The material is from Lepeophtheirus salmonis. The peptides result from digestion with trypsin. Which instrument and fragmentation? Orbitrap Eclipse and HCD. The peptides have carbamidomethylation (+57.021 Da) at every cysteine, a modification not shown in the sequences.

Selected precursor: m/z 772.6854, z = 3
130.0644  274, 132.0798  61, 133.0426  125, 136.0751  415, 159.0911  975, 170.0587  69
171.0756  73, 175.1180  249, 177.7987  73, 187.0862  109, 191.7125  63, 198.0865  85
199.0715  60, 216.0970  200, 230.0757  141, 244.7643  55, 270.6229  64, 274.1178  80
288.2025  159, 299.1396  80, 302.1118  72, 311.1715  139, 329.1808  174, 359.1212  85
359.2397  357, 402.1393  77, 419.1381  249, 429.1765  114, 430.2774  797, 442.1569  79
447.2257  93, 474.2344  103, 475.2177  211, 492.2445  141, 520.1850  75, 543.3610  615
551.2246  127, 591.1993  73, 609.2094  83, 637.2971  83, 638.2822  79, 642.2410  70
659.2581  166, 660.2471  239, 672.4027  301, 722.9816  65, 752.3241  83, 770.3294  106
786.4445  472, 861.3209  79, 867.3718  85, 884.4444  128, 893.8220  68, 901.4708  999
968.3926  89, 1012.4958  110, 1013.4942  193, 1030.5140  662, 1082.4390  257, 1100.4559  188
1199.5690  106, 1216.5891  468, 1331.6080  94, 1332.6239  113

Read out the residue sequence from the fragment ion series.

The precursor sits at m/z 772.6854 with charge 3+, so the neutral mass is 2315.034 Da.

y ladder from the C-terminus, baseline water + proton = 19.018:
y1 175.1180: +156.1002 = R
y2 288.2025: +113.0845 = L/I
y3 359.2397: +71.0372 = A
y4 430.2774: +71.0377 = A
y5 543.3610: +113.0836 = L/I
y6 672.4027: +129.0417 = E
y7 786.4445: +114.0418 = N
y8 901.4708: +115.0263 = D
y9 1030.5140: +129.0432 = E
y10 1216.5891: +186.0751 = W
y11 1331.6080: +115.0189 = D
Between the last y ion and the whole peptide (MH+): 984.43 = a gap, not read here

The b-ion series, read from the N-terminus, with a start of 1.007 (one proton):
b2 216.0970: +215.0897 = a gap that may be N + T, or Q + S (this step gives no order)
b3 329.1808: +113.0838 = L/I
b4 492.2445: +163.0637 = Y
b6 770.3294: +278.0849 = a gap that may be D + Y, or M + M(+15.99) (this step gives no order)
b? 1100.4559: +330.1265 = a gap, not read here

Given the precursor mass, the b ion at 770.3294 and the y ion at 1331.6080 break bonds that are 215.11 apart: a gap that may be K + S (this step gives no order)

Together the steps give {215.0897}LY{278.0849}{215.11}DWEDNELAALR, with each open stretch written as its mass. Read L as L or I.

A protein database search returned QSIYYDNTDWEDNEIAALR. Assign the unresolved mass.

QS accounts for the 215.0897 gap (calc. 215.091).
YD accounts for the 278.0849 gap (calc. 278.090).
NT accounts for the 215.11 gap (calc. 215.091).
Calculated mass 2315.034 Da; observed 2315.034 Da.

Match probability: 99%
Assigned peaks: imm Y at 136.0751, imm W at 159.0911, y1 at 175.1180, b2-H2O at 198.0865, b2-NH3 at 199.0715, b2 at 216.0970, internal DN at 230.0757, internal DW-CO at 274.1178, y2 at 288.2025, internal DW at 302.1118, b3-H2O at 311.1715, b3 at 329.1808, internal EDN at 359.1212, y3 at 359.2397, y4 at 430.2774, internal YYD at 442.1569, b4-H2O at 474.2344, b4-NH3 at 475.2177, b4 at 492.2445, y5 at 543.3610, b5-H2O at 637.2971, b5-NH3 at 638.2822, y6 at 672.4027, b6-H2O at 752.3241, b6 at 770.3294, y7 at 786.4445, y8-NH3 at 884.4444, y8 at 901.4708, b8-NH3 at 968.3926, y9-H2O at 1012.4958, y9-NH3 at 1013.4942, y9 at 1030.5140, b9-H2O at 1082.4390, b9 at 1100.4559, y10-NH3 at 1199.5690, y10 at 1216.5891, y11 at 1331.6080